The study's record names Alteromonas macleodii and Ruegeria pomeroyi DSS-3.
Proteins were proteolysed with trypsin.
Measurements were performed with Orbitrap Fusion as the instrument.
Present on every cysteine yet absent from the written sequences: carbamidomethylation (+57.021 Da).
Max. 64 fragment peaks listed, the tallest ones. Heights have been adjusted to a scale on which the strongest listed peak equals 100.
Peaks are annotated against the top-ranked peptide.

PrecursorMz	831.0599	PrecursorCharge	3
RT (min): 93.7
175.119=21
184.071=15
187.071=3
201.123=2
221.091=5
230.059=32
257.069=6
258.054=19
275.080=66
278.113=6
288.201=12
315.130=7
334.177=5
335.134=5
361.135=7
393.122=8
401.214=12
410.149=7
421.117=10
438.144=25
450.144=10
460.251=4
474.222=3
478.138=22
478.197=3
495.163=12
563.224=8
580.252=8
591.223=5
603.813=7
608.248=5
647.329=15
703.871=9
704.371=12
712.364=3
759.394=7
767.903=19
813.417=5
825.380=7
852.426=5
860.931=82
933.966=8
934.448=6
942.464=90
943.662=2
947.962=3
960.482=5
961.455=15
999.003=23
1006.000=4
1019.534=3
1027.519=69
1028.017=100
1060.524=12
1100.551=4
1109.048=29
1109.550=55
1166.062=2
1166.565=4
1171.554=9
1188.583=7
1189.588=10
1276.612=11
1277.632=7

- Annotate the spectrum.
  1028.017 = y19(2+) M+1; 942.464 = y17(2+); 860.931 = y16(2+); 1027.519 = y19(2+); 275.080 = b2; 1109.550 = y20(2+) M+1; 1109.048 = y20(2+); 438.144 = b3; 999.003 = y18(2+); 478.138 = b4-NH3; 175.119 = y1; 767.903 = y14(2+); 258.054 = b2-NH3; 647.329 = y12(2+); 495.163 = b4; 401.214 = y3; 704.371 = y13(2+) M+1; 421.117 = b3-NH3; 1189.588 = y11-NH3; 703.871 = y13(2+); 580.252 = a5; 410.149 = a3; 759.394 = y14-NH3(2+); 603.813 = y11(2+); 315.130 = internal GEQ; 825.380 = p-NH3(3+); 278.113 = internal NY; 257.069 = b2-H2O; 334.177 = internal YGL; 591.223 = b5-NH3; 221.091 = internal YG; 608.248 = b5; 335.134 = internal NYG; 852.426 = y16-NH3(2+); 960.482 = y8-NH3; 813.417 = y7-NH3; 1166.565 = y21(2+) M+1; 187.071 = internal GE; 201.123 = internal LS; 1166.062 = y21(2+)

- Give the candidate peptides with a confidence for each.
  1) CNYGLYGEQLSGTAFTATRPER	0.99
Probably mixed in: TSGDIQVEGSVEGDIR (2+), giving 288.201 = y2; 361.135 = b4; 460.251 = y4; 474.222 = b5; 961.455 = y9; 1060.524 = y10; 1188.583 = y11